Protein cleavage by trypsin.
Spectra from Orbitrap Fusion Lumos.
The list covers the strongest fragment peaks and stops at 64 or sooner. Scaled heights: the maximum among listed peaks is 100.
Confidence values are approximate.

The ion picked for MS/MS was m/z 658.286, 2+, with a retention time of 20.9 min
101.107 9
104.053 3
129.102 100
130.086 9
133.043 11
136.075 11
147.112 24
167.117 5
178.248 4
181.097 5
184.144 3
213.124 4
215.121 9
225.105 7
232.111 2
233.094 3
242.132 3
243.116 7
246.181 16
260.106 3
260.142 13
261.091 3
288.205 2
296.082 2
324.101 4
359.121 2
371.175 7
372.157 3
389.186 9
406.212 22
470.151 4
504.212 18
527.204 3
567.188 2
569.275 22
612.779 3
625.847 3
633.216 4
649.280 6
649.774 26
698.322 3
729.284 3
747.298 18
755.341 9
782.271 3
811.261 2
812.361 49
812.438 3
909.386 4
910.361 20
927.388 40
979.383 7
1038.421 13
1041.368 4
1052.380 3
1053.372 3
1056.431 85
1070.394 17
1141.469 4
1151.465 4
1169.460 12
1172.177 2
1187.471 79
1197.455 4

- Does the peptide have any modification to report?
  Yes, modified as follows: carbamidomethylation on C9.

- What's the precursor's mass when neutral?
  Taking the proton mass 1.00728 off the m/z and then multiplying by 2 gives 1314.557 Da.

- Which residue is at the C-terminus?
  Lysine, i.e. K.

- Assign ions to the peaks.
  147.112,y1
246.181,y2
406.212,y3
569.275,y4
698.322,y5
755.341,y6
812.361,y7
927.388,y8
1056.431,y9
1187.471,y10
260.142,b2
389.186,b3
504.212,b4
747.298,b7
910.361,b8
1070.394,b9
1169.460,b10
129.102,y1-H2O
130.086,y1-NH3
1038.421,y9-H2O
242.132,b2-H2O
243.116,b2-NH3
371.175,b3-H2O
372.157,b3-NH3
729.284,b7-H2O
1052.380,b9-H2O
1053.372,b9-NH3
101.107,a1
1141.469,a10
649.280,precursor-H2O 2+
649.774,precursor-NH3 2+
232.111,C(cam)V-CO internal
233.094,ME-CO internal
260.106,C(cam)V internal
261.091,ME internal
324.101,YC(cam) internal
359.121,EDGG internal
104.053,M immonium
133.043,C(cam) immonium
136.075,Y immonium

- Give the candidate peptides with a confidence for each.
  * KMEDGGEYC(cam)VK (0.99)